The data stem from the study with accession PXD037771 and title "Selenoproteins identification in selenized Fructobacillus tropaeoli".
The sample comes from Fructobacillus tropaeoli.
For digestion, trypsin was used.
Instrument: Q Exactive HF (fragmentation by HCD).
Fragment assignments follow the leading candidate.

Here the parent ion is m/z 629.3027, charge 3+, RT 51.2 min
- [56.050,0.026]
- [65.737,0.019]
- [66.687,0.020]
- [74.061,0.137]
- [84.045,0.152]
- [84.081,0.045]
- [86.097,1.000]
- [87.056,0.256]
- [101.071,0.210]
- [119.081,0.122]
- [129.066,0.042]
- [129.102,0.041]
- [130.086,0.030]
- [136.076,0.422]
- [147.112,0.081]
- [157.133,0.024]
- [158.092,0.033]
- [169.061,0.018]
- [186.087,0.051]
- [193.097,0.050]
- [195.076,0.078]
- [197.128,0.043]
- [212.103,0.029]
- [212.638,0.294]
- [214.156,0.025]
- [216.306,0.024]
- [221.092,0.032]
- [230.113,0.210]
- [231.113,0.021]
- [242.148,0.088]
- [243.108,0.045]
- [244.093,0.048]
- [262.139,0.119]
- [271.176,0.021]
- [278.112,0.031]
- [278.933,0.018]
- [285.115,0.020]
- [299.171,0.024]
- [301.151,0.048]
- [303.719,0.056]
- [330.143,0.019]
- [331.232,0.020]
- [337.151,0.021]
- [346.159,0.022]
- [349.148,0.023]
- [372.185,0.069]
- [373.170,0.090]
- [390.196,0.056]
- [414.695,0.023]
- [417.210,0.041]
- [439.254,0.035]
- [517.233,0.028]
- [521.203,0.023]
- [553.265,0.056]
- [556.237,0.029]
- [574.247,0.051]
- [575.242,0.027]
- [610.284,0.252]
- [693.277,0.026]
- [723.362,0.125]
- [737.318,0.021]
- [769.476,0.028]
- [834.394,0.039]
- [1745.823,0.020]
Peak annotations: y1 +K (147.112) | y1 2+ (74.061) | y2 +D (262.139) | y3 +Q (390.196) | y4 +Y (553.265) | y5 +G (610.284) | y6 +L (723.362) | b2 +TQ (230.113) | b3 +A (301.151) | b5 +TD (517.233) | b6 +G (574.247) | b7 +Y (737.318) | y1-H2O (129.102) | y1-NH3 (130.086) | y3-H2O (372.185) | y3-NH3 (373.170) | y7-NH3 (834.394) | y7-H2O 2+ (417.210) | b2-H2O (212.103) | b6-H2O (556.237) | int(NA-CO) (158.092) | int(NA) (186.087) | int(GY-CO) (193.097) | int(LQ-CO) (214.156) | int(GY) (221.092) | int(LQ) (242.148) | int(QD) (244.093) | int(YN) (278.112) | int(NAL) (299.171) | int(YNA) (349.148) | Imm-Q-NH3 (84.045) | Imm-K-NH3 (84.081) | Imm-L/I (86.097) | Imm-N (87.056) | Imm-Q (101.071) | Imm-Y (136.076)
ID: TQATDGYNALQLGYQDK, probability 0.99
PTMs: none
Intensity explained: 78%
From protein: Large ribosomal subunit protein uL3 (rplC, A0A3F3H460)
Protein positions: 40-56
Species: Fructobacillus tropaeoli
Residues the ladder does not order: T1-Q2, T4-D5, N8-Q11